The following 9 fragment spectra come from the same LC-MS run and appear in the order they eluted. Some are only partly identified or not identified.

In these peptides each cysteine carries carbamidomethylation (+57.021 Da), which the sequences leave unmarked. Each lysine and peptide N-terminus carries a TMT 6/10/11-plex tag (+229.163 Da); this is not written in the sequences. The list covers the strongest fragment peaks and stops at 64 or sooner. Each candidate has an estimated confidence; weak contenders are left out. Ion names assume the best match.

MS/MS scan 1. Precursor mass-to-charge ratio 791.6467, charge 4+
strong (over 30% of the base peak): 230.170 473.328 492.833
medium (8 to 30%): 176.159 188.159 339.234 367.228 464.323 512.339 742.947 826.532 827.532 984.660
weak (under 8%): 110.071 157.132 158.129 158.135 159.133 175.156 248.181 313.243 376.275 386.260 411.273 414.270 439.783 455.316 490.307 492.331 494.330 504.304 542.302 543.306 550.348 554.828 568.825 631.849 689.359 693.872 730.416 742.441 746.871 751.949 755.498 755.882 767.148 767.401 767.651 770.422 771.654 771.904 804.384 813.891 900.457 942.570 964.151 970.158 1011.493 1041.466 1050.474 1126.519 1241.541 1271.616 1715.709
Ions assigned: 492.833: y5^2+, 230.170: cleaved tag, 473.328: y2, 367.228: b1, 339.234: a1, 512.339: PKG internal, 464.323: y4^2+, 984.660: y5, 804.384: b11-H3PO4^2+, 689.359: b9-H3PO4^2+, 504.304: b5^2+, 455.316: y2-H2O, 376.275: y1, 746.871: b10-H3PO4^2+, 110.071: imm H, 568.825: b6^2+, 631.849: b8-H3PO4^2+, 770.422: PKGEE internal, 411.273: b3^2+, 439.783: b4^2+
Call: HPKGEEGS(ph)DDDETENGPKPK isolated at M+1 55% / HPKGEEGSDDDET(ph)EN(deam)GPKPK 45%
Observed mass: 3162.558 Da (M+1 peak)

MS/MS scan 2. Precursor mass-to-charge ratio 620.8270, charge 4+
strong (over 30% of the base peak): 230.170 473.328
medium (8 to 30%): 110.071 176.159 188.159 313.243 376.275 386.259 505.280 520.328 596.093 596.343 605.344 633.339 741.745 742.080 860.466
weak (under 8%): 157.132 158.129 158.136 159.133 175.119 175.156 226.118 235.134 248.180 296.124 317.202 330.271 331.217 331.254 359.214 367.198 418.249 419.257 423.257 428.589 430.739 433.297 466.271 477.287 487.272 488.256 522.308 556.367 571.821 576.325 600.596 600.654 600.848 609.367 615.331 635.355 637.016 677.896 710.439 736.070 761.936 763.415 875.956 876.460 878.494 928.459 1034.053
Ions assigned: 230.170: cleaved tag, 860.466: y6, 110.071: imm H, 376.275: y1, 633.339: b4, 520.328: y3, 505.280: b3, 605.344: a4, 487.272: b3-H2O, 635.355: y4, 600.848: y7-NH3^2+, 609.367: y7^2+, 418.249: b2, 433.297: y2, 477.287: a3, 317.202: b1, 615.331: b4-H2O, 677.896: y8^2+, 761.936: y10-H3PO4^2+, 430.739: y6^2+, 763.415: y5, 928.459: b7-H3PO4
Call: STSQPES(ph)VHKPQDSGK isolated at M+1 99%
Calculated monoisotopic mass: 2478.2724 Da; Observed mass: 2479.279 Da (M+1 peak)

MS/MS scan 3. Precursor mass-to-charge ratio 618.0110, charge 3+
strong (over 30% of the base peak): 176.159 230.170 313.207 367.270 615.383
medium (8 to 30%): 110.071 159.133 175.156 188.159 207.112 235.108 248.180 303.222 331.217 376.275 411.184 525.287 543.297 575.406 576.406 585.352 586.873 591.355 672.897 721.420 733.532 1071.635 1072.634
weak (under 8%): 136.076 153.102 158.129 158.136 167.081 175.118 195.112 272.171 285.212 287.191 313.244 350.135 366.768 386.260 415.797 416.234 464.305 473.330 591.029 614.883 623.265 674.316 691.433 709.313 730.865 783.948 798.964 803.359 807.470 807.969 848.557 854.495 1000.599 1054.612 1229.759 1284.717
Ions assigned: 230.170: cleaved tag, 615.383: y7^2+, 367.270: y2^2+, 376.275: y1, 586.873: y6^2+, 525.287: b3-H3PO4, 672.897: y8^2+, 721.420: y9^2+, 411.184: b1, 585.352: parent-H3PO4^3+, 733.532: y2, 848.557: y3, 623.265: b3, 1229.759: y7
Call: T(ph)PN(deam)GPNIDKK 90%
Calculated monoisotopic mass: 1851.0112 Da; Observed mass: 1851.011 Da

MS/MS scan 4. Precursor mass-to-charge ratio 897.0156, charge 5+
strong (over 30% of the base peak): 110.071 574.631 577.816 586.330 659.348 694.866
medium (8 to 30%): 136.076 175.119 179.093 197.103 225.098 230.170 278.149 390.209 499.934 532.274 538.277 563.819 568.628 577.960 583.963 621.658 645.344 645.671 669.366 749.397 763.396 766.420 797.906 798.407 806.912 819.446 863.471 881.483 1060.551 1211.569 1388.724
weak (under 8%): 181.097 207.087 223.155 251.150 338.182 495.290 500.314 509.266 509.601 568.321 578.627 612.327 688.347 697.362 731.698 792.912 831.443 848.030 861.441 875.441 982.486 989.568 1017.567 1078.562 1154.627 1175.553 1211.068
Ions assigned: 110.071: imm H, 586.330: y5, 577.816: b8^2+, 694.866: b10^2+, 659.348: b9^2+, 763.396: b11^2+, 798.407: b12-H2O^2+ M+1, 797.906: b12-H2O^2+, 230.170: cleaved tag, 766.420: y7-H3PO4, 225.098: HS internal, 175.119: y1, 583.963: b13^3+, 806.912: b12^2+, 669.366: y6-H3PO4, 863.471: y8-H3PO4, 390.209: y3, 538.277: b12^3+, 621.658: b14^3+, 197.103: HS-CO internal, 136.076: imm Y, 1388.724: b10, 1017.567: b7, 989.568: a7, 338.182: SHL internal, 251.150: HL internal, 509.601: b11^3+ M+1, 207.087: HS-H2O internal, 568.321: y5-H2O, 223.155: HL-CO internal, 1154.627: b8, 875.441: b13^2+, 509.266: b11^3+, 500.314: b2, 688.347: b16^3+
Call: NRPGLSYHYAHSHLAEEEGEDKEDS(ph)QPPT(ph)PVSQR isolated at M+2 55% / NRPGLSYHYAHS(ph)HLAEEEGEDKEDSQPPT(ph)PVSQR isolated at M+2 40%
Same sequence; the site is what is uncertain.
Observed mass: 4480.042 Da (M+2 peak)

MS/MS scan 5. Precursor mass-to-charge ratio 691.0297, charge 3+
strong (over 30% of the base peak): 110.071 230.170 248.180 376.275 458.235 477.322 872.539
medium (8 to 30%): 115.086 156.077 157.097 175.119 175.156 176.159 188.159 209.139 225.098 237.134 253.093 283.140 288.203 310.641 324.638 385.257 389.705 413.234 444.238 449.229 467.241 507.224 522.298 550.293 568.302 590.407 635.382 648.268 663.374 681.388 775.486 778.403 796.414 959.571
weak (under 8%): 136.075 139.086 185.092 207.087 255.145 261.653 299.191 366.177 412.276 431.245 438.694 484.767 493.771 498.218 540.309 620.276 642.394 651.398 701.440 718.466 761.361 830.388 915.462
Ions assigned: 230.170: cleaved tag, 110.071: imm H, 477.322: y2, 376.275: y1, 872.539: y6, 458.235: b6-H3PO4^2+, 590.407: y3, 959.571: y7, 778.403: b5-H3PO4, 550.293: b3-H3PO4, 775.486: y5, 283.140: PGQ internal, 225.098: N(deam)H-CO internal, 507.224: b6^2+, 663.374: b4-H3PO4, 253.093: N(deam)H internal, 648.268: b3, 237.134: HV internal, 209.139: HV-CO internal, 413.234: b2-H3PO4, 389.705: b5-H3PO4^2+, 324.638: b3^2+, 157.097: SP-CO internal, 915.462: b6-H3PO4, 620.276: a3, 761.361: b4, 438.694: b5^2+, 366.177: HLN(deam) internal, 701.440: y4-NH3, 185.092: SP internal, 498.218: b6-H2O^2+, 718.466: y4
Call: S(ph)NHLN(deam)HVSPGQLTK 90%
Calculated monoisotopic mass: 2070.0665 Da; Observed mass: 2070.067 Da

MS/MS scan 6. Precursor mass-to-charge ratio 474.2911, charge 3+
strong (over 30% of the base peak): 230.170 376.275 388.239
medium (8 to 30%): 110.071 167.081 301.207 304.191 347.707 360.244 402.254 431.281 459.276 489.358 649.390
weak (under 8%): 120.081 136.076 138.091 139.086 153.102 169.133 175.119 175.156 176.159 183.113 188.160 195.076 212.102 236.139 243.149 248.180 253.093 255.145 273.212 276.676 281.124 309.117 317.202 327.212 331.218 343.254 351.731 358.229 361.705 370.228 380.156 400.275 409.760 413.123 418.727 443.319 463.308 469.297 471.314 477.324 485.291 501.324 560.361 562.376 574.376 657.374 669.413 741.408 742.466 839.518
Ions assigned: 388.239: b2, 230.170: cleaved tag, 376.275: y1, 360.244: a2, 370.228: b2-H2O, 331.218: b1, 463.308: y2, 839.518: y6, 742.466: y5, 485.291: b3, 560.361: y3
Call: TGPPPIS(-h2o)PSK 85% / something unlisted 15%
Calculated monoisotopic mass: 1419.8491 Da; Observed mass: 1419.851 Da

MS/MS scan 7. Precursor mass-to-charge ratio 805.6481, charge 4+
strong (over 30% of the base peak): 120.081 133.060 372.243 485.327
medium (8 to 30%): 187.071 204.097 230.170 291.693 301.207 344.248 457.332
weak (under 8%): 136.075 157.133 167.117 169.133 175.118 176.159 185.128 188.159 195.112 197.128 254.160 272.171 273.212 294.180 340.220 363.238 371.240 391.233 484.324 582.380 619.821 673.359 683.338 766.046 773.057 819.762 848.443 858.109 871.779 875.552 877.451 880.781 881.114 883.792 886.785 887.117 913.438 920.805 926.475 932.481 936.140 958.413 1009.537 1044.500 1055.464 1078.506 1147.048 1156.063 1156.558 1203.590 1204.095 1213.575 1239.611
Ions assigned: 485.327: b3, 372.243: b2, 133.060: y1, 120.081: imm F, 301.207: b1, 230.170: cleaved tag, 457.332: a3, 187.071: y2-NH3, 204.097: y2, 344.248: a2, 273.212: a1, 136.075: imm Y, 1009.537: b16-H3PO4^2+, 848.443: b13^2+, 157.133: AI-CO internal, 391.233: PPPV internal, 875.552: b7, 195.112: PP internal, 169.133: PV-CO internal, 185.128: AI internal, 683.338: PPPVYE internal, 197.128: PV internal, 582.380: b4, 167.117: PP-CO internal, 294.180: PPV internal, 254.160: RP internal
Call: AAIPPPVYEEQDRPRS(ph)PTGPSNSFLAN 75% / AAIPPPVYEEQDRPRSPTGPSNS(ph)FLAN 5% / AAIPPPVYEEQDRPRSPTGPS(ph)NSFLAN 5% / something unlisted 15%
Same sequence; the site is what is uncertain.
Observed mass: 3218.563 Da

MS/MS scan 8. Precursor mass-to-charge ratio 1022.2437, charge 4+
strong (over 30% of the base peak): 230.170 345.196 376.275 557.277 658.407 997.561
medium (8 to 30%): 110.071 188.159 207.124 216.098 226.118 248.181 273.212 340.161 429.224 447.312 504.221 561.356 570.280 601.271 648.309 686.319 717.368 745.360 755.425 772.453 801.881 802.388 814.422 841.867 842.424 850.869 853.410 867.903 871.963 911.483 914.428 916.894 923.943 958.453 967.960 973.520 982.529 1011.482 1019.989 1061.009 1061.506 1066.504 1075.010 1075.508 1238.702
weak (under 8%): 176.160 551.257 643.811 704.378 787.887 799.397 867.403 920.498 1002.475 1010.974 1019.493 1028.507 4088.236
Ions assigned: 658.407: y4, 345.196: b1, 230.170: cleaved tag, 997.561: y7, 557.277: b3, 376.275: y1, 447.312: y2, 772.453: y5, 601.271: PPPHGD internal, 1075.508: b17-H3PO4^2+ M+1, 802.388: b12-H3PO4^2+ M+1, 110.071: imm H, 686.319: b4, 801.881: b12-H3PO4^2+, 340.161: PQN internal, 914.428: b6, 570.280: b8-H3PO4^2+, 1075.010: b17-H3PO4^2+, 226.118: QP internal, 923.943: b14-H3PO4^2+, 1011.482: b16-H3PO4^2+ M+1, 814.422: y14-NH3^2+, 867.903: b13-H3PO4^2+ M+1, 561.356: y3, 504.221: PPHGD internal, 850.869: b12^2+, 841.867: b12-H2O^2+, 429.224: PPPH internal, 216.098: SQ internal, 1238.702: y10, 755.425: y5-NH3, 551.257: PQNPN internal, 799.397: b5, 1010.974: b16-H3PO4^2+, 867.403: b13-H3PO4^2+, 643.811: b9-H3PO4^2+
Call: DPDELDRS(ph)FTSQMLSSQPPPHGDLGAPQNPNAK isolated at M+1 95%
Calculated monoisotopic mass: 4083.9403 Da; Observed mass: 4084.946 Da (M+1 peak)

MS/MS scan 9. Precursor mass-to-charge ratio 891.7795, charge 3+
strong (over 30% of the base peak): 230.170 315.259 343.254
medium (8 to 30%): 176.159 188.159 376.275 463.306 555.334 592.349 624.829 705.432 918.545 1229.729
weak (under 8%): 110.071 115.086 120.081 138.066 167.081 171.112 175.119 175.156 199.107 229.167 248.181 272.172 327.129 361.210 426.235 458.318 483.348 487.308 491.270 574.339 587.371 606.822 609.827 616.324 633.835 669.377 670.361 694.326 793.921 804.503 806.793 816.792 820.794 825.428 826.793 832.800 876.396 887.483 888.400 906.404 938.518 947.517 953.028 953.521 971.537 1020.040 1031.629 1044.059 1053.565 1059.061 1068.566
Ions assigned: 230.170: cleaved tag, 343.254: b1, 315.259: a1, 555.334: b3, 463.306: y2, 1229.729: y9, 376.275: y1, 592.349: y3, 705.432: y4, 918.545: y6, 804.503: y5, 199.107: TP internal, 669.377: b4, 1031.629: y7, 327.129: PN(deam)N internal, 171.112: TP-CO internal, 574.339: y3-H2O, 426.235: PTIN internal
Call: LPN(deam)NS(ph)S(ph)RPSTPTINVLESK 90%
Calculated monoisotopic mass: 2672.3229 Da; Observed mass: 2672.317 Da

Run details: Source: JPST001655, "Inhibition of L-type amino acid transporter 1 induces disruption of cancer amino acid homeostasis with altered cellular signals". Species: Homo sapiens. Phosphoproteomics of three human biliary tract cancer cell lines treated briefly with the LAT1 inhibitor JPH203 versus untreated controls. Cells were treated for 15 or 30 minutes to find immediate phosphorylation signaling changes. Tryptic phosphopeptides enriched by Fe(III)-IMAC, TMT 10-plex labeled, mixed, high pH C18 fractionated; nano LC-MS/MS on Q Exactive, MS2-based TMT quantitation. The protein sample was treated with trypsin for digestion. Tandem mass spectra were obtained on Q Exactive.